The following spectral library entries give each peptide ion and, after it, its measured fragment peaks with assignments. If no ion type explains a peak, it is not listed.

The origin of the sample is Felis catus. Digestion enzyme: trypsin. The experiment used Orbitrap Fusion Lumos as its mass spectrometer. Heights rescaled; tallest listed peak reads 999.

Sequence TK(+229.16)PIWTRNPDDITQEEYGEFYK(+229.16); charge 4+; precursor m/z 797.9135
102.055,82 [imm E]
120.081,218 [imm F]
136.075,400 [imm Y]
187.071,105 [internal GE]
230.114,80 [internal TQ]
230.170,252 [tag ion]
376.276,479 [y1]
459.313,247 [b2]
539.339,483 [y2]
686.407,352 [y3]
719.907,128 [b10(2+)]
777.417,999 [b11(2+)]
815.448,92 [y4]
833.956,265 [b12(2+)]
872.471,381 [y5]
875.476,152 [b13-H2O(2+)]
948.511,296 [b14(2+)]
1013.033,337 [b15(2+)]
1035.535,135 [y6]
1063.552,185 [precursor(3+)]
1077.557,314 [b16(2+)]
ID confidence: firm, 99%